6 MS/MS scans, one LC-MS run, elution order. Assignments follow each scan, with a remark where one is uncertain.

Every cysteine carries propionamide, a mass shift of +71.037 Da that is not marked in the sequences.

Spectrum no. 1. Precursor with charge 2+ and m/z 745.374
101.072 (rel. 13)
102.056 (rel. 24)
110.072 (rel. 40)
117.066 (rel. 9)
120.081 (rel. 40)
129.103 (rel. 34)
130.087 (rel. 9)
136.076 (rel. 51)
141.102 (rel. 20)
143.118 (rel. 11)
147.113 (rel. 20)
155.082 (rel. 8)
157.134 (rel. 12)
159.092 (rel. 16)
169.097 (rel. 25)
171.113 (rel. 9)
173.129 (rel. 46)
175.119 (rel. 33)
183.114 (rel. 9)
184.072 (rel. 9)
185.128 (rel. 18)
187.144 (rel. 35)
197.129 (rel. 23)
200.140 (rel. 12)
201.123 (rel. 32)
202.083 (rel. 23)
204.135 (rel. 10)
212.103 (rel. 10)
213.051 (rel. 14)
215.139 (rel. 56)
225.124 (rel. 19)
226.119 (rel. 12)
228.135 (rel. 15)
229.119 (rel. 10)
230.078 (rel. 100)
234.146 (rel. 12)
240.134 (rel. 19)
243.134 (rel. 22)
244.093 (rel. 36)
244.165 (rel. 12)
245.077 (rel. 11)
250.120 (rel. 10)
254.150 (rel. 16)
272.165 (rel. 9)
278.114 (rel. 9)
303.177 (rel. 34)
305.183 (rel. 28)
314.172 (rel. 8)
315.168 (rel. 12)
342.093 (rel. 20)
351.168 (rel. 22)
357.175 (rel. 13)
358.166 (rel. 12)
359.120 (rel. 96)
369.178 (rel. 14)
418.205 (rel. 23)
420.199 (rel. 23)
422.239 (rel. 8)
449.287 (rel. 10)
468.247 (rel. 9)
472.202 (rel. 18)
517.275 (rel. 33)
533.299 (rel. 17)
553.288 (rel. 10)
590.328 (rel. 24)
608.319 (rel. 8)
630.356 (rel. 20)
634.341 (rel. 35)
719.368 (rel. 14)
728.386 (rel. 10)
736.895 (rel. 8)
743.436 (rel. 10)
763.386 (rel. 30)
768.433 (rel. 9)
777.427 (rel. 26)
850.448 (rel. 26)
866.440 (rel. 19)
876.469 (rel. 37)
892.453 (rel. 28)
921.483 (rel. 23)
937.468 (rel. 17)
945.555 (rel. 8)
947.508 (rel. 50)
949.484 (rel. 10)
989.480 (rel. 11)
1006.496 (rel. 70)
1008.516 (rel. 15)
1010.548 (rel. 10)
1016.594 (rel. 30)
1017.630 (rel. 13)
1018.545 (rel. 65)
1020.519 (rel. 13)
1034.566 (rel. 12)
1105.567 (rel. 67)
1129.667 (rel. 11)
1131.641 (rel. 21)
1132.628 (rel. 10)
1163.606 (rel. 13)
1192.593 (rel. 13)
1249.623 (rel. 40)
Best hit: NDELAALETLDTGK - 99%
Share of listed intensity explained: 29%
Backbone bonds with an ion: 11 of 13
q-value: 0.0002
Neutral mass: 1488.733 Da
Ion assignments: 147.113 (y1), 204.135 (y2), 305.183 (y3), 533.299 (y5), 634.341 (y6), 763.386 (y7), 876.469 (y8), 947.508 (y9), 1018.545 (y10), 230.078 (b2), 359.120 (b3), 472.202 (b4), 129.103 (y1-H2O), 130.087 (y1-NH3), 213.051 (b2-NH3), 342.093 (b3-NH3), 202.083 (a2), 314.172 (int ELA), 102.056 (imm. E)

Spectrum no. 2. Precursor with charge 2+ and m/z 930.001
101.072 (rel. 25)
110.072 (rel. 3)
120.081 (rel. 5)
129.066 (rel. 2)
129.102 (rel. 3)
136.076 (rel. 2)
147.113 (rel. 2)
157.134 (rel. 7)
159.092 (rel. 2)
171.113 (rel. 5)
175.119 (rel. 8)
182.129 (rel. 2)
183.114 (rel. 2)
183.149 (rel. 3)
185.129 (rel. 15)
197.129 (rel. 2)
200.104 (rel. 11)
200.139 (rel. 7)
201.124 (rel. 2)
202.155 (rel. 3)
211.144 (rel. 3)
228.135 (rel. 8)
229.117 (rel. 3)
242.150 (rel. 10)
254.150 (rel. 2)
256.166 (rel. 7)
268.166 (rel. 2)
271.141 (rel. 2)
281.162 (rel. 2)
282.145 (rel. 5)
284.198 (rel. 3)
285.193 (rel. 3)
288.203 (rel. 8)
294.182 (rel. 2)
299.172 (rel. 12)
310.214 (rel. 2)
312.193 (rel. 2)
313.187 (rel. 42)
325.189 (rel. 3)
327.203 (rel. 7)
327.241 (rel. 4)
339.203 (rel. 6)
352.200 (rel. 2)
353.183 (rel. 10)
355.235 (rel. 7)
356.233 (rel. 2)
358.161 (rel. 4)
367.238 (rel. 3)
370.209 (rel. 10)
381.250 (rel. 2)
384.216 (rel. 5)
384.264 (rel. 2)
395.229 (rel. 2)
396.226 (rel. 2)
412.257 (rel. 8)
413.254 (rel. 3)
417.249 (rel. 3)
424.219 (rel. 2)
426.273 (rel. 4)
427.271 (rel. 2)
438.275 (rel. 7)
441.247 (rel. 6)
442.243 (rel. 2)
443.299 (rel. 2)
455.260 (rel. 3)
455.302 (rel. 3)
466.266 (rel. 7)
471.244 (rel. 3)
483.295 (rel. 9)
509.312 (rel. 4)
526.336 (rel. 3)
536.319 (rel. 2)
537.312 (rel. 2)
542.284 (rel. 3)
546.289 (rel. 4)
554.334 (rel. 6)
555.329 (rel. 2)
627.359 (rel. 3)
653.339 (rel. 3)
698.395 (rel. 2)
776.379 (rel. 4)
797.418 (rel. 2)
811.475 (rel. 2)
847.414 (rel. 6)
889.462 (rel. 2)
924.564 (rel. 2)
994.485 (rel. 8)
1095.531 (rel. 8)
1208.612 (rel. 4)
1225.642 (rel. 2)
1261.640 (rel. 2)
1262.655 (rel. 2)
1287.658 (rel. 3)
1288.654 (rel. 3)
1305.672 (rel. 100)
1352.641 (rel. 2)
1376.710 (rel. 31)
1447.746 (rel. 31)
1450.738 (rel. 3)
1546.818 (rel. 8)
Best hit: LAQVAAPLTFATEEEIR - 99%
Share of listed intensity explained: 72%
Backbone bonds with an ion: 14 of 16
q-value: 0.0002
Neutral mass: 1857.987 Da
Ion assignments: 175.119 (y1), 288.203 (y2), 417.249 (y3), 546.289 (y4), 776.379 (y6), 847.414 (y7), 994.485 (y8), 1095.531 (y9), 1208.612 (y10), 1305.672 (y11), 653.339 (y11++), 1376.710 (y12), 1447.746 (y13), 1546.818 (y14), 185.129 (b2), 313.187 (b3), 412.257 (b4), 483.295 (b5), 554.334 (b6), 1287.658 (y11-H2O), 1288.654 (y11-NH3), 395.229 (b4-NH3), 466.266 (b5-NH3), 536.319 (b6-H2O), 157.134 (a2), 285.193 (a3), 384.264 (a4), 455.302 (a5), 526.336 (a6), 171.113 (int VA), 183.149 (int PL-CO), 200.104 (int AQ), 200.139 (int QV-CO), 211.144 (int PL), 228.135 (int QV), 242.150 (int VAA), 294.182 (int PLT-H2O), 299.172 (int AQV), 312.193 (int PLT), 339.203 (int VAAP), 370.209 (int AQVA), 101.072 (imm. Q), 120.081 (imm. F)

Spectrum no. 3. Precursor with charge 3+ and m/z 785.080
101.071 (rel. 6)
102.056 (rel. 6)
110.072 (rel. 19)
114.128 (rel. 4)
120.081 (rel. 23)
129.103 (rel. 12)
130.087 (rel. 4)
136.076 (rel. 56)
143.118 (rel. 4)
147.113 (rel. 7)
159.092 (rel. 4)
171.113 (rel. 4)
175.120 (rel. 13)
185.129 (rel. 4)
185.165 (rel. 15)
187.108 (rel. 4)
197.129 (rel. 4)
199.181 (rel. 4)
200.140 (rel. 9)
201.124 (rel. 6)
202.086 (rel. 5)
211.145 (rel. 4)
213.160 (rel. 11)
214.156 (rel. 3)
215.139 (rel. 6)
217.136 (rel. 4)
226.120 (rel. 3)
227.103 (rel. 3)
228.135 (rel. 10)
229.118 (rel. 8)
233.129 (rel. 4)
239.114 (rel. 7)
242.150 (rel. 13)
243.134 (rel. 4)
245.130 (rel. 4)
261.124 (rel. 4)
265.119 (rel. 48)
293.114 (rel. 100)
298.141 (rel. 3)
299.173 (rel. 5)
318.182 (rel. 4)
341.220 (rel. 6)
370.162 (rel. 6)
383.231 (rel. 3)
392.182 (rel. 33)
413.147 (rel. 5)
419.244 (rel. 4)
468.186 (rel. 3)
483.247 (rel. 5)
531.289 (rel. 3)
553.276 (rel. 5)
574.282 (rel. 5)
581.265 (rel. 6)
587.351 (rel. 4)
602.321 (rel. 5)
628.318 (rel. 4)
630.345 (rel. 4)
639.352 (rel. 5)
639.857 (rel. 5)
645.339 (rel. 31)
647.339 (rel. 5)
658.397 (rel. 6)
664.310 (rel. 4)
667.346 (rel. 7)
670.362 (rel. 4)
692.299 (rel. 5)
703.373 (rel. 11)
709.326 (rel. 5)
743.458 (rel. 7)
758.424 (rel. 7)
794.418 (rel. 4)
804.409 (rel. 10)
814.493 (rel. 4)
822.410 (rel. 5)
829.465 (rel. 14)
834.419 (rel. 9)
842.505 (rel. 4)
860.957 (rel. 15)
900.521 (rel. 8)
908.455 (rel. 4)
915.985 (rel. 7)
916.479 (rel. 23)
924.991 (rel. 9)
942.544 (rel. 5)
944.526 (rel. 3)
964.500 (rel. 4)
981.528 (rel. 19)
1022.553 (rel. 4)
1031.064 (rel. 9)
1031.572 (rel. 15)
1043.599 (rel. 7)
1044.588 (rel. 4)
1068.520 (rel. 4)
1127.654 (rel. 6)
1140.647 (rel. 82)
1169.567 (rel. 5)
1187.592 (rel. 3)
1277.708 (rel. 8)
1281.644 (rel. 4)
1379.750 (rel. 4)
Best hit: YEVIQLNDTHPTIAIPEMLR - 99%
Share of listed intensity explained: 71%
Backbone bonds with an ion: 14 of 19
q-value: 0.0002
Neutral mass: 2352.218 Da
Ion assignments: 175.120 (y1), 419.244 (y3), 645.339 (y5), 758.424 (y6), 829.465 (y7), 942.544 (y8), 1043.599 (y9), 1140.647 (y10), 1277.708 (y11), 639.352 (y11++), 804.409 (y14++), 860.957 (y15++), 924.991 (y16++), 981.528 (y17++), 1031.064 (y18++), 293.114 (b2), 392.182 (b3), 628.318 (y5-NH3), 915.985 (y16-H2O++), 916.479 (y16-NH3++), 1022.553 (y18-NH3++), 265.119 (a2), 185.129 (int IA), 185.165 (int VI-CO), 197.129 (int TI-H2O), 200.140 (int LN-CO), 201.124 (int EV-CO), 211.145 (int IP), 213.160 (int VI), 214.156 (int IQ-CO), 215.139 (int TI), 217.136 (int ML-CO), 227.103 (int PE), 228.135 (int LN), 229.118 (int EV), 239.114 (int TH), 242.150 (int IQ), 245.130 (int ML), 341.220 (int VIQ), 383.231 (int PTIA), 468.186 (int NDTH), 101.071 (imm. Q), 102.056 (imm. E), 110.072 (imm. H), 136.076 (imm. Y), 639.857 (y11++ iso1), 1031.572 (y18++ iso1)

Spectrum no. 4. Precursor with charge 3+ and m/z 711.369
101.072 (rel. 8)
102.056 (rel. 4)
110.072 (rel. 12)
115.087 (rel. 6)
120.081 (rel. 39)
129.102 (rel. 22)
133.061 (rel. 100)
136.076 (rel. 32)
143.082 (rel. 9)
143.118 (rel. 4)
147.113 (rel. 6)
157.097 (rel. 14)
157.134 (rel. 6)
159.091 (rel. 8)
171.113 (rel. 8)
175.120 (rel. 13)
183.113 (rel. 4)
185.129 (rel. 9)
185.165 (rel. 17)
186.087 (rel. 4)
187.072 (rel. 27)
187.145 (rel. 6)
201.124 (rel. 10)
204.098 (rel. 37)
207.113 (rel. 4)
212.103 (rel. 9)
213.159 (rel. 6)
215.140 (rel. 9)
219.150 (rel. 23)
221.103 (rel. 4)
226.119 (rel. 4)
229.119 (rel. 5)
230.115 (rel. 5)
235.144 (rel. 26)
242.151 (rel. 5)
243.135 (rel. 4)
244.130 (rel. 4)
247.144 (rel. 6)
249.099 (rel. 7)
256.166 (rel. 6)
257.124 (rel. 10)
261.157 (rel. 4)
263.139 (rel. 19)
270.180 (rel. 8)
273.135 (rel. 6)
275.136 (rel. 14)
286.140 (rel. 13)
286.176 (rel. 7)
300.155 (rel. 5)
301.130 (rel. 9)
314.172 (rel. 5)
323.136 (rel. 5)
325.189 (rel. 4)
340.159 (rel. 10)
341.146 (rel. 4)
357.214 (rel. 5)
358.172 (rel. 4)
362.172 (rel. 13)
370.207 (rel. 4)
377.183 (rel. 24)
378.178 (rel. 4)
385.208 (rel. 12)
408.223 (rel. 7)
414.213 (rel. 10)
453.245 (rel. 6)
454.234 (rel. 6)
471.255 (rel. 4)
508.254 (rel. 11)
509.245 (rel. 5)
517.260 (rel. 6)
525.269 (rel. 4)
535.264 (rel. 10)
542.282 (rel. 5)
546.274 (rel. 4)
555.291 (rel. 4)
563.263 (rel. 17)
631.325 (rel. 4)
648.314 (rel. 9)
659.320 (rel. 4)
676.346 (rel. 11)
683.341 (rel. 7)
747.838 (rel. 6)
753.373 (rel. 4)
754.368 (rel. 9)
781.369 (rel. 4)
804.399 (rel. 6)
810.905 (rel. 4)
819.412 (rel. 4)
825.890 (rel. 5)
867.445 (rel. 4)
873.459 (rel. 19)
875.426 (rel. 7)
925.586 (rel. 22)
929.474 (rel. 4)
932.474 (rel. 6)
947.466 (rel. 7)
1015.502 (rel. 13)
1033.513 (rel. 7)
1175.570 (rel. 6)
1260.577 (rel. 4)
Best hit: VLGLELGADDYLPKPFNDR - 70%
Neutral mass: 2131.085 Da
Ion assignments: 175.120 (y1), 648.314 (y5), 873.459 (y7), 754.368 (y13++), 810.905 (y14++), 875.426 (y15++), 213.159 (b2), 270.180 (b3), 185.165 (a2), 102.056 (imm. E), 120.081 (imm. F), 136.076 (imm. Y)
Likely co-fragmented peptide: FVDLGATYFFNK/2 at m/z 711.36, with 147.113 (y1), 247.144 (b2), 261.157 (y2), 362.172 (b3), 408.223 (y3), 555.291 (y4), 947.466 (y8), 1175.570 (y10)

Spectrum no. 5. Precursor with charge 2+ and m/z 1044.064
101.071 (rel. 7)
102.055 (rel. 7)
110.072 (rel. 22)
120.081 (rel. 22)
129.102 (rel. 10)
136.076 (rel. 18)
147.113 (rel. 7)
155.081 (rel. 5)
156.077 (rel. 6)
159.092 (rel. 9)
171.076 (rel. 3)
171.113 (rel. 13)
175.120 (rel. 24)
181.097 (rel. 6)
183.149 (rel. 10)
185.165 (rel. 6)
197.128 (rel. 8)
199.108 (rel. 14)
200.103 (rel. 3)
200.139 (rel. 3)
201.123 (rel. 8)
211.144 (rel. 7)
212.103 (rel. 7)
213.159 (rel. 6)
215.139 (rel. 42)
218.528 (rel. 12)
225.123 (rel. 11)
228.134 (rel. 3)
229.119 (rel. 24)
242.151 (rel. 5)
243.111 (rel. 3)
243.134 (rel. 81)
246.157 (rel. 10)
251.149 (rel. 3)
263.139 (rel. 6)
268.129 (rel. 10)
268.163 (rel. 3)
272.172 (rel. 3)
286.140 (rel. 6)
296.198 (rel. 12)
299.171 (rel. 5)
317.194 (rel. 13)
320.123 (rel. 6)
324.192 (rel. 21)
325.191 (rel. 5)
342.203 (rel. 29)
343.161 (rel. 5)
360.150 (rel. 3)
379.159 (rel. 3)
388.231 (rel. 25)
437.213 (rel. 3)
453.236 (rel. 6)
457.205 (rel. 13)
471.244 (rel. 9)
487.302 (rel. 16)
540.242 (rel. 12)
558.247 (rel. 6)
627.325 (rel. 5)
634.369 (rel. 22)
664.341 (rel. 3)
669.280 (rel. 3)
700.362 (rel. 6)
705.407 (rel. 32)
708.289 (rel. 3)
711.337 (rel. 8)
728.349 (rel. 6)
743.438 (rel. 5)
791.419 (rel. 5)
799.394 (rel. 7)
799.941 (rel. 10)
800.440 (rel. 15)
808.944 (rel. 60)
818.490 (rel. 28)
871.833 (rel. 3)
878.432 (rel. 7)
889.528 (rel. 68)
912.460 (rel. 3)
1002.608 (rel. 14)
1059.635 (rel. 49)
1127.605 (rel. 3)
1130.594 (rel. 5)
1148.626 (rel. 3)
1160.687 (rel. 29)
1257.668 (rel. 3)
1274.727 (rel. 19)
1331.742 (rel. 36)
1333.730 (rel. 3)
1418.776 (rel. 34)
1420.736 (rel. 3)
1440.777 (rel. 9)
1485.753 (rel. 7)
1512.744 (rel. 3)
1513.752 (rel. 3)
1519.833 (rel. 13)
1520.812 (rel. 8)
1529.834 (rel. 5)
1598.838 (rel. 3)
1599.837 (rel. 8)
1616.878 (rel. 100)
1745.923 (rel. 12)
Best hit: ELVEPTSGNTGIALAFVAAAR - 99%
Share of listed intensity explained: 74%
Backbone bonds with an ion: 19 of 20
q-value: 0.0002
Neutral mass: 2086.113 Da
Ion assignments: 175.120 (y1), 246.157 (y2), 317.194 (y3), 388.231 (y4), 487.302 (y5), 634.369 (y6), 705.407 (y7), 818.490 (y8), 889.528 (y9), 1002.608 (y10), 1059.635 (y11), 1160.687 (y12), 1274.727 (y13), 1331.742 (y14), 1418.776 (y15), 1519.833 (y16), 1616.878 (y17), 808.944 (y17++), 1745.923 (y18), 243.134 (b2), 342.203 (b3), 471.244 (b4), 799.941 (y17-H2O++), 225.123 (b2-H2O), 324.192 (b3-H2O), 453.236 (b4-H2O), 102.055 (a1), 215.139 (a2), 171.113 (int GI), 181.097 (int PT-H2O), 185.165 (int LV-CO), 199.108 (int PT), 201.123 (int VE-CO), 213.159 (int LV), 229.119 (int VE), 242.151 (int GIA), 268.129 (int PTS-H2O), 286.140 (int PTS), 343.161 (int PTSG), 360.150 (int TSGN), 457.205 (int PTSGN), 120.081 (imm. F), 800.440 (y17-H2O++ iso1)

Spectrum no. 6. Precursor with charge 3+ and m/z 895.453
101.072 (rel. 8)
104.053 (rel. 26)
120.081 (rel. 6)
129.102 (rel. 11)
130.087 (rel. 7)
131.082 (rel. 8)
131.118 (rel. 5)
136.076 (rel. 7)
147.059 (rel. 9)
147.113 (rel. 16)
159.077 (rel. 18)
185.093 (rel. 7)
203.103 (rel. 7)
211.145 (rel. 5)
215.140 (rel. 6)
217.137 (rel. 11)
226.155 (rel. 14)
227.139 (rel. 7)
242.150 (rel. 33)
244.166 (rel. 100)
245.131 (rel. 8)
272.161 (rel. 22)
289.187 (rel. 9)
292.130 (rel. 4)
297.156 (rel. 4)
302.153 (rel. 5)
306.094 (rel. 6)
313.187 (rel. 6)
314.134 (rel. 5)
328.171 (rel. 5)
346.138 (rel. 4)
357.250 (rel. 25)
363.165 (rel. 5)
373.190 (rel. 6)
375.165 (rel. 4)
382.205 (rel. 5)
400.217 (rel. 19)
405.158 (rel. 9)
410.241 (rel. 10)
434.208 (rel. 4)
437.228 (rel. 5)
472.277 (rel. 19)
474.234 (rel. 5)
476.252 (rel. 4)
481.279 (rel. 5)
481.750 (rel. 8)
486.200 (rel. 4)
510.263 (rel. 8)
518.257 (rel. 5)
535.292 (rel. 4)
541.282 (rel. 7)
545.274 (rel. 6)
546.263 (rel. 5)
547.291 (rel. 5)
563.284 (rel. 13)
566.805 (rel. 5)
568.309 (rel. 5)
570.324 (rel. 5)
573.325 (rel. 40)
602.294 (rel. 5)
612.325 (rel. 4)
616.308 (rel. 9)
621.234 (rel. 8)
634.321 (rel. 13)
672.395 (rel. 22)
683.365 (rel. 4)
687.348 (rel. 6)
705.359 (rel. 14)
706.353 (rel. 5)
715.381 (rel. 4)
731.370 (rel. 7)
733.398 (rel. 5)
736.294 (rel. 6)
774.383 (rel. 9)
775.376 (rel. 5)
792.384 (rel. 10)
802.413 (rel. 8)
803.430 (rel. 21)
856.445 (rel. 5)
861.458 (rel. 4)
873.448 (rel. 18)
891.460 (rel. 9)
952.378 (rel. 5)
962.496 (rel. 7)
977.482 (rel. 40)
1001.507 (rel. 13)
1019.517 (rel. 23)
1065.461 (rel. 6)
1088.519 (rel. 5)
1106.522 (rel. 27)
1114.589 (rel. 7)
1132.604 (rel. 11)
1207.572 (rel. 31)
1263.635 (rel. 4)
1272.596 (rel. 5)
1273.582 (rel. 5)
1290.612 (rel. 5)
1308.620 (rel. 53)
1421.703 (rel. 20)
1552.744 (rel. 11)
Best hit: SALQYAASVAGLMITTECMVTDLPK - 99%
Share of listed intensity explained: 79%
Backbone bonds with an ion: 23 of 24
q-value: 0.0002
Neutral mass: 2683.337 Da
Ion assignments: 147.113 (y1), 244.166 (y2), 357.250 (y3), 472.277 (y4), 573.325 (y5), 672.395 (y6), 803.430 (y7), 977.482 (y8), 1106.522 (y9), 1207.572 (y10), 1308.620 (y11), 1421.703 (y12), 1552.744 (y13), 159.077 (b2), 272.161 (b3), 400.217 (b4), 563.284 (b5), 634.321 (b6), 705.359 (b7), 792.384 (b8), 891.460 (b9), 962.496 (b10), 1019.517 (b11), 1132.604 (b12), 1263.635 (b13), 129.102 (y1-H2O), 130.087 (y1-NH3), 226.155 (y2-H2O), 227.139 (y2-NH3), 1088.519 (y9-H2O), 1290.612 (y11-H2O), 382.205 (b4-H2O), 545.274 (b5-H2O), 616.308 (b6-H2O), 687.348 (b7-H2O), 774.383 (b8-H2O), 873.448 (b9-H2O), 1001.507 (b11-H2O), 1114.589 (b12-H2O), 131.082 (a2), 535.292 (a5), 185.093 (int TT-H2O), 203.103 (int TT), 211.145 (int LP), 215.140 (int IT), 217.137 (int LM-CO), 242.150 (int LQ), 245.131 (int LM), 292.130 (int QY), 302.153 (int GLM), 306.094 (int CM), 313.187 (int ALQ), 363.165 (int QYA), 373.190 (int AGLM), 434.208 (int QYAA), 476.252 (int ALQY), 101.072 (imm. Q), 104.053 (imm. M), 136.076 (imm. Y)

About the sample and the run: The protease here was trypsin. Which instrument? Q Exactive.